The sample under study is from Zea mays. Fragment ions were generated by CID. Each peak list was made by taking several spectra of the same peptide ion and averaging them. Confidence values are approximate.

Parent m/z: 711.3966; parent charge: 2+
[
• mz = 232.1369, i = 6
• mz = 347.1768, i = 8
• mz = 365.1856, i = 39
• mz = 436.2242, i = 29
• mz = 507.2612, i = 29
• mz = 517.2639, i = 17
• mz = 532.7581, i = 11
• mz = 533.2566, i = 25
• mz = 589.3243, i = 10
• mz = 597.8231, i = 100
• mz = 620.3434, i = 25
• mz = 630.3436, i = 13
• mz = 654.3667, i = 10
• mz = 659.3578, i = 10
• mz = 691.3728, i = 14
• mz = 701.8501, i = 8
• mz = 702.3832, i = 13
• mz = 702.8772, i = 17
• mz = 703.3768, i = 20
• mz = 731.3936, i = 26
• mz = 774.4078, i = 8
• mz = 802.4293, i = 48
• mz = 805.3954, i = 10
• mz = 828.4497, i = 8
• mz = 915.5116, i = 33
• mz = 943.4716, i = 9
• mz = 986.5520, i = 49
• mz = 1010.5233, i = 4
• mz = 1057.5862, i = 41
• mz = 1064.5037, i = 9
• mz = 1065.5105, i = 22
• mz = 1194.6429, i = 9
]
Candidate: NLHAALATLGLDGR - near certain, 99%
Molecular formula: C61H104N20O19; Calculated mass: 1420.7787 Da; Cleavages seen: 10 of 13
Fragment matches:
232.1369,y2
347.1768,b3-18
365.1856,b3
436.2242,b4
507.2612,b5
517.2639,y5
597.8231,y12^2+
620.3434,b6
630.3436,y6
654.3667,y13^2+
691.3728,b7
702.3832,precursor-18^2+
702.8772,precursor-17^2+
703.3768,precursor-17^2+ isotope
731.3936,y7
774.4078,b8-18
802.4293,y8
915.5116,y9
986.5520,y10
1057.5862,y11
1194.6429,y12